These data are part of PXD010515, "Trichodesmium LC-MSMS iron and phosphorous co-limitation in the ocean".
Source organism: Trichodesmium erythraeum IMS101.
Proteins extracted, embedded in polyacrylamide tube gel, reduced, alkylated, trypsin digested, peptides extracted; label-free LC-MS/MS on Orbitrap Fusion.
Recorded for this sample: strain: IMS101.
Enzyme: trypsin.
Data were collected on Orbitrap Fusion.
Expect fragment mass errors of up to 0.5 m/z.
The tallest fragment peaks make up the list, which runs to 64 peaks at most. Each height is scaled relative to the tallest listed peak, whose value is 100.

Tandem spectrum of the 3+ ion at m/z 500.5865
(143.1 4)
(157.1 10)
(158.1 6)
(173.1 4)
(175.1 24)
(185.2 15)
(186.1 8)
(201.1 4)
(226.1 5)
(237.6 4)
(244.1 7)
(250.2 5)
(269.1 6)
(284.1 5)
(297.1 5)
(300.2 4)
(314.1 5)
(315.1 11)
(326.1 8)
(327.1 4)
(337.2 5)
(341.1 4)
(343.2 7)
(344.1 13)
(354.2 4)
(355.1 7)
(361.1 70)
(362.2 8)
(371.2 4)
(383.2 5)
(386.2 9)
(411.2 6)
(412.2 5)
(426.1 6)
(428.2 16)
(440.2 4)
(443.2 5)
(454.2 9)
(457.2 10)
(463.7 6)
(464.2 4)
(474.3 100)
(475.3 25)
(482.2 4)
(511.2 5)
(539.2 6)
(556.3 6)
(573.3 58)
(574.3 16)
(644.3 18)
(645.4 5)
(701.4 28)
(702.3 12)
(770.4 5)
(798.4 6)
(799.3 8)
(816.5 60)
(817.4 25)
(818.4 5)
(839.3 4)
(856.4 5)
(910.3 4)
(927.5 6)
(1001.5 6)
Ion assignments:
175.1 y1 +R
361.1 y3 +GE
474.3 y4 +I
237.6 y4^2+
573.3 y5 +V
644.3 y6 +A
701.4 y7 +G
816.5 y8 +N[+0.9840]
1001.5 y10 +GQ
185.2 b2 +IA
314.1 b3 +E
428.2 b4 +N
799.3 b8
856.4 b9 +G
344.1 y3-NH3
457.2 y4-NH3
798.4 y8-H2O
411.2 b4-NH3
482.2 b5-NH3
539.2 b6-NH3
839.3 b9-NH3
910.3 b10-NH3
157.1 a2 or y1-H2O
362.2 y3 iso1
475.3 y4 iso1
574.3 y5 iso1
645.4 y6 iso1
702.3 y7 iso1
817.4 y8 iso1
Call: IAENAGQN[+0.9840]GAVIGER (confidence 0.95)
Calculated mass: 1498.7376 Da; Mass error: +0.1 ppm; Matched intensity: 74%; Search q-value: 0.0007; Source protein: Chaperonin GroEL 2 (groEL2, Q10WQ4); Measured neutral mass: 1498.738 Da